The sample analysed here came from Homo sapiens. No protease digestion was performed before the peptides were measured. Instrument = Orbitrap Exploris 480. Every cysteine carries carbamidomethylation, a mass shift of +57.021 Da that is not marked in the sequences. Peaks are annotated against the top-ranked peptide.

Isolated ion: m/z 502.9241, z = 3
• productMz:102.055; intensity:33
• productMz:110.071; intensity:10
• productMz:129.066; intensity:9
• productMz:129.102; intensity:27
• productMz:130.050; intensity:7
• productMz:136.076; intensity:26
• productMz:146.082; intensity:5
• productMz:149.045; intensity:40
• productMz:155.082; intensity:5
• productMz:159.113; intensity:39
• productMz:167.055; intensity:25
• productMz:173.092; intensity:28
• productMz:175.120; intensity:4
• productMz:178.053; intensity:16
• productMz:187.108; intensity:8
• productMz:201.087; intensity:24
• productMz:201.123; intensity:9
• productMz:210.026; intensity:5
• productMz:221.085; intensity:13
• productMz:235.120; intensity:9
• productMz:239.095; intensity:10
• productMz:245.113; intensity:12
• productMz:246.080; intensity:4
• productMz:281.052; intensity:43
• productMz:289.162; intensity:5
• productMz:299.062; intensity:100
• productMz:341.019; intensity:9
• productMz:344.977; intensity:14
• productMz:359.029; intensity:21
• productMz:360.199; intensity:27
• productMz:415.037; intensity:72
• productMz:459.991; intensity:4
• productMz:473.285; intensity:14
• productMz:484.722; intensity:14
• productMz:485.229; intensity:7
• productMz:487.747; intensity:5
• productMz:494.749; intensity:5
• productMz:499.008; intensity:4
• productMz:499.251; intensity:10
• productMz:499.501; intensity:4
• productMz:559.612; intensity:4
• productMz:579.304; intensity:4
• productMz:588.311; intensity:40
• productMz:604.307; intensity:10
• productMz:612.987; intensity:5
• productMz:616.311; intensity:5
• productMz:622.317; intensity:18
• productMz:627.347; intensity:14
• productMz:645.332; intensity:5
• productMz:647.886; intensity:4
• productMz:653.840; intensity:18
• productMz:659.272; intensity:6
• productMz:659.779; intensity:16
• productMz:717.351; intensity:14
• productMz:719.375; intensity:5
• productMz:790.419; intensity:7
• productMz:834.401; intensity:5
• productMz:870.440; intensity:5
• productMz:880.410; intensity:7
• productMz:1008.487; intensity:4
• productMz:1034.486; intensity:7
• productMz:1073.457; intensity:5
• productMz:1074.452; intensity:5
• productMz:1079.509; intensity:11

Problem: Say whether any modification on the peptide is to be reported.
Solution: None.

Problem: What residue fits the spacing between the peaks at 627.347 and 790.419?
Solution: The separation is 163.072, consistent with tyrosine (Y) at residue mass 163.063.

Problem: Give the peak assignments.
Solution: immonium E at 102.055, immonium Y at 136.076, a2 at 173.092, y1 at 175.120, b2 at 201.087, y2 at 289.162, y3 at 360.199, y4 at 473.285, y5 at 588.311, y10++ at 604.307, b6 at 627.347, y11-NH3++ at 645.332, y11++ at 653.840, y6 at 717.351, b7 at 790.419, y7 at 880.410, y8 at 1008.487, b9 at 1034.486, y9 at 1079.509

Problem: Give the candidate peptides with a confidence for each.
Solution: AEVKAQYEDIANR
Confidence in the match: secure, 99%